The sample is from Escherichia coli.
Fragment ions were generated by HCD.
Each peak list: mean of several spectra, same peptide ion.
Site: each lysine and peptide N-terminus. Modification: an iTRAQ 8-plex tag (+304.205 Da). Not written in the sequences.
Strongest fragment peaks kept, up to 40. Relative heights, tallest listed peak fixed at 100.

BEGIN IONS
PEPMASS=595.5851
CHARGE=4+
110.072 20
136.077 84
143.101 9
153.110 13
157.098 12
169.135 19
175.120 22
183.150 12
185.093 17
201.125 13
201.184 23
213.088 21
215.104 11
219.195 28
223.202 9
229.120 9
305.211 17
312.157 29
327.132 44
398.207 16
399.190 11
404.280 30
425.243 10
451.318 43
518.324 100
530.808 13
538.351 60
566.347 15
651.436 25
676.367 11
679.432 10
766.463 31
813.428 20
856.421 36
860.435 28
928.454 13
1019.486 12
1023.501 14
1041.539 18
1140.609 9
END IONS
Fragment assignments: b2 at 518.324; b1 at 404.280; PVD internal at 312.157; y1 at 175.120; y7 at 813.428; Imm-H at 110.072; y9 at 1041.539; cleaved tag at 305.211; y8 at 928.454; SPVD internal at 399.190; y6 at 676.367; PVDL internal at 425.243; y10 at 1140.609
Call: VNPLSPVDLVIDHSVTVDR
Chance of being right: 90%
Alternatives: n/a
Mods: only the fixed ones
Calculated mass: 2378.3112 Da
Share of listed intensity explained: 33%